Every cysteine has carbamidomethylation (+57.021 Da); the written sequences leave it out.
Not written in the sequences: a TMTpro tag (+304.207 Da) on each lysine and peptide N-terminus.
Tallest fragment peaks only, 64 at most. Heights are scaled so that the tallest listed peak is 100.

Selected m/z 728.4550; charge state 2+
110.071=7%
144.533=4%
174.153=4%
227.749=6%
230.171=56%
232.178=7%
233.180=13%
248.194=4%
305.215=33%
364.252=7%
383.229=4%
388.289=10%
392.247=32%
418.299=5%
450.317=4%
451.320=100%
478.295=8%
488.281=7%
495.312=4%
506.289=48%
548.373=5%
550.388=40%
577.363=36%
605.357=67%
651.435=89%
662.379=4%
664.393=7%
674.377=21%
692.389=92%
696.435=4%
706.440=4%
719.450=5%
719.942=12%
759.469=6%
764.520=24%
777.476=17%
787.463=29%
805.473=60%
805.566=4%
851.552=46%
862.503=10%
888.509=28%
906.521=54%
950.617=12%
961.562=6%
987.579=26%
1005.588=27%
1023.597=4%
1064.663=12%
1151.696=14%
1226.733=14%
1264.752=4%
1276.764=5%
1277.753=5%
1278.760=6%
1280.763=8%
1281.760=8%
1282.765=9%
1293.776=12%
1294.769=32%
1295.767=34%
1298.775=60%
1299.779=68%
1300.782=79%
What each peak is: 305.215 -> whole tag, 364.252 -> a(1), 392.247 -> b(1), 451.320 -> y(1), 478.295 -> a(2), 488.281 -> b(2)-18, 506.289 -> b(2), 550.388 -> y(2), 577.363 -> a(3), 605.357 -> b(3), 651.435 -> y(3), 664.393 -> a(4), 674.377 -> b(4)-18, 692.389 -> b(4), 719.450 -> precursor-18^2, 719.942 -> precursor-17^2, 764.520 -> y(4), 777.476 -> a(5), 787.463 -> b(5)-18, 805.473 -> b(5), 851.552 -> y(5), 888.509 -> b(6)-18, 906.521 -> b(6), 950.617 -> y(6), 987.579 -> b(7)-18, 1005.588 -> b(7), 1064.663 -> y(7)
Match: SNVSITVK
ID confidence: very high, 99%
Modified residues: only the fixed ones
Matched intensity: 64%
Bond coverage: 7 of 7
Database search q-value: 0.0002
From protein: Protein arginine N-methyltransferase 9 (PRMT9, Q6P2P2)
Location: 837-844
Organism: Homo sapiens
Precursor neutral mass: 1454.895 Da

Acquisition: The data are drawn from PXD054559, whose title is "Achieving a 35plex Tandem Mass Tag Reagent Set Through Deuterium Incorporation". The sample under study is from Homo sapiens. Conditions of this sample: material: cells. Protein digestion was performed with trypsin. These are HCD spectra.